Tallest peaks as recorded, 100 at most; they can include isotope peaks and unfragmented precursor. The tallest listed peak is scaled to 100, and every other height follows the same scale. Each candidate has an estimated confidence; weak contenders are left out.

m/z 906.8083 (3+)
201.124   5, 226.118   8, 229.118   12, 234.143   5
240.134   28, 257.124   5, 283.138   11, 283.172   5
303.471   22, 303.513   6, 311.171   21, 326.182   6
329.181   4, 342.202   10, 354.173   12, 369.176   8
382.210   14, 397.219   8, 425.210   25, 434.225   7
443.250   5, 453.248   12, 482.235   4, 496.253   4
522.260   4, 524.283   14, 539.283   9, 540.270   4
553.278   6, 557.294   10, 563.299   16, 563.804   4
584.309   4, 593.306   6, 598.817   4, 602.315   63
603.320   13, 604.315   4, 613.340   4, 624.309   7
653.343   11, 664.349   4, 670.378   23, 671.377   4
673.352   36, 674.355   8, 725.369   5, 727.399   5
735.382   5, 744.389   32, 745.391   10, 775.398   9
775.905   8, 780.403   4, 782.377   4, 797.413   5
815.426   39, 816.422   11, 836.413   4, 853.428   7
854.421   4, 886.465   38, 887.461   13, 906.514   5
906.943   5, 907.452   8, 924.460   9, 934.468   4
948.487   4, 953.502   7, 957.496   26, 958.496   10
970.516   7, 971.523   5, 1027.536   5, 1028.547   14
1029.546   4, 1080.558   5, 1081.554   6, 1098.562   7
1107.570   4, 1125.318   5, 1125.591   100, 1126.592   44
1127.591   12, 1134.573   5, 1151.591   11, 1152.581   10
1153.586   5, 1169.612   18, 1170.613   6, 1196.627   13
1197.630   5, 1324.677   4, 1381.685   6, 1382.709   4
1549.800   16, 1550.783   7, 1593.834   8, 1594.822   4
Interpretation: DLITNIGSGVGAAPAGGAAPAAAAAAPAAESK 0.99
Chemical formula: C116H192N34O41
Error: +1.7 ppm
Intensity explained: 77%
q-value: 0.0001
Protein: Large ribosomal subunit protein P1 (RpLP1, P08570)
Location: 58-89
Species: Drosophila melanogaster
Labelled peaks: a(2)+ = 201.124; int(PAG) = 226.118; b(2)+ = 229.118; y(2)+ = 234.143; int(AAP) = 240.134; int(AGGA) = 257.124; int(PAGG) = 283.138; int(AAPA) = 311.171; int(ITN) = 329.181; b(3)+ = 342.202; int(PAAE) = 369.176; int(PAAAA) = 382.210; y(4)+ = 434.225; b(4)+ = 443.250; int(PAAAAA) = 453.248; b(5)-H2O+ = 539.283; b(5)-NH3+ = 540.270; b(5)+ = 557.294; y(13)++ = 563.299; y(13)++ isotope = 563.804; y(6)-H2O+ = 584.309; y(14)++ = 598.817; y(6)+ = 602.315; y(6)+ isotope = 603.320; b(6)-NH3+ = 653.343; b(6)+ = 670.378; b(6)+ isotope = 671.377; y(7)+ = 673.352; y(7)+ isotope = 674.355; b(7)+ = 727.399; y(8)+ = 744.389; y(8)+ isotope = 745.391; y(19)++ = 775.398; y(19)++ isotope = 775.905; b(8)-NH3+ = 797.413; y(9)+ = 815.426; y(9)+ isotope = 816.422; b(9)-NH3+ = 854.421; y(10)+ = 886.465; y(10)+ isotope = 887.461; b(10)-NH3+ = 953.502; y(11)+ = 957.496; y(11)+ isotope = 958.496; b(10)+ = 970.516; b(10)+ isotope = 971.523; b(11)+ = 1027.536; y(12)+ = 1028.547; y(12)+ isotope = 1029.546; b(12)-H2O+ = 1080.558; y(27)++ = 1081.554; y(13)-H2O+ = 1107.570; y(13)+ = 1125.591; y(13)+ isotope = 1126.592; y(13)+ 2nd isotope = 1127.591; b(13)-H2O+ = 1151.591; b(13)+ = 1169.612; b(13)+ isotope = 1170.613; y(14)+ = 1196.627; y(14)+ isotope = 1197.630; y(16)+ = 1324.677; y(19)+ = 1549.800; b(19)+ = 1593.834

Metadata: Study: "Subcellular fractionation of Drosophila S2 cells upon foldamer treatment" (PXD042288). Taxonomy: Drosophila melanogaster. Conditions of this sample: material: cultured cells; medium: Schneider's Drosophila medium; time: 48 h. Enzymatic digestion was performed using trypsin. MS/MS on Q Exactive HF, fragmentation by HCD.